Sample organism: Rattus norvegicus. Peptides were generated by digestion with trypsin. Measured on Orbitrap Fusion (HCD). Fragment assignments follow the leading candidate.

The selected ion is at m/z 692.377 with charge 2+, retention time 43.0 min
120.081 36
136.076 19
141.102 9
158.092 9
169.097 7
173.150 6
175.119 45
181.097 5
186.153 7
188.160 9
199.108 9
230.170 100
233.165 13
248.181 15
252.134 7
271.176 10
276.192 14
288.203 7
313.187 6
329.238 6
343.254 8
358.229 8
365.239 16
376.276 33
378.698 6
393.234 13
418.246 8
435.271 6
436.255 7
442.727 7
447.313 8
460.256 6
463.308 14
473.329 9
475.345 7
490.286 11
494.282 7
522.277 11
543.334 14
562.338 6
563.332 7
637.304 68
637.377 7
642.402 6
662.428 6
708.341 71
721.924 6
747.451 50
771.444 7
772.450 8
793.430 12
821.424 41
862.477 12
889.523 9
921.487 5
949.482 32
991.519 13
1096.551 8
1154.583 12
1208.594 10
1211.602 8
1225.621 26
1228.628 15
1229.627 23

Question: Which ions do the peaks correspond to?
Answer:
m/z 120.081: Imm-F
m/z 136.076: Imm-Y
m/z 158.092: y1-NH3
m/z 175.119: y1
m/z 230.170: tag ion
m/z 271.176: y2-NH3
m/z 288.203: y2
m/z 313.187: internal AIQ
m/z 365.239: a1
m/z 393.234: b1
m/z 418.246: y3-NH3
m/z 435.271: y3
m/z 460.256: internal AIQF
m/z 494.282: a2
m/z 522.277: b2
m/z 563.332: y4
m/z 637.304: b3
m/z 708.341: b4
m/z 747.451: y6
m/z 793.430: a5
m/z 821.424: b5
m/z 862.477: y7
m/z 921.487: a6
m/z 949.482: b6
m/z 991.519: y8
m/z 1096.551: b7

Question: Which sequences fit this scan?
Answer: [TMT6plex]-YEDAIQFIR 99%

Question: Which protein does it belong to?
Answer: Protein tyrosine phosphatase type IVA 3 (Ptp4a3, A0A8I5Y855), residues 126 to 134.